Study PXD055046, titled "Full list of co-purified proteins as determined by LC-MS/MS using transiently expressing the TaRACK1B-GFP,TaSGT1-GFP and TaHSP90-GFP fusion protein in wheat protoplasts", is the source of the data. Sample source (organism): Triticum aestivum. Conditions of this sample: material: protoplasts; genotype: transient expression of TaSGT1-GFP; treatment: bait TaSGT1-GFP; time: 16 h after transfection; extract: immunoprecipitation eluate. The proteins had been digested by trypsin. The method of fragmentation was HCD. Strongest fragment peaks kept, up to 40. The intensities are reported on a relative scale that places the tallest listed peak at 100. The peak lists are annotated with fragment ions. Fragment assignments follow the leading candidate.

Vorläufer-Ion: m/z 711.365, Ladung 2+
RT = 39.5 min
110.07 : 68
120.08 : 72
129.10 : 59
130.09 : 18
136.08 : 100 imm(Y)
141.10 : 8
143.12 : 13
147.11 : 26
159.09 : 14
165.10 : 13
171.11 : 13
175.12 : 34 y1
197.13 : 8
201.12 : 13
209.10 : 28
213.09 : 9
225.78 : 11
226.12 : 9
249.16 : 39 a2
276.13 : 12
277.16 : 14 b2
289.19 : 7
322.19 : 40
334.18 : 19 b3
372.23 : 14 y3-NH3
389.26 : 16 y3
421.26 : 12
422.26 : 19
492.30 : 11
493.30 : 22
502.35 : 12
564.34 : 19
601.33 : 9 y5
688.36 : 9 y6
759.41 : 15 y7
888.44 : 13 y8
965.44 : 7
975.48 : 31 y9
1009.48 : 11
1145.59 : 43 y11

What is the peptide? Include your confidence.
1. YIGLSEASPDTIR, probability 0.99

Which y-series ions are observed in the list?
y1, y3, y5, y6, y7, y8, y9 and y11.

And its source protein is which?
NADP-dependent oxidoreductase domain-containing protein (CFC21_108272, A0A9R1MHY5), residues 166 to 178; the same sequence is also encoded elsewhere (other genes: 7).

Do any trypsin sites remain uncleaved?
Zero missed sites.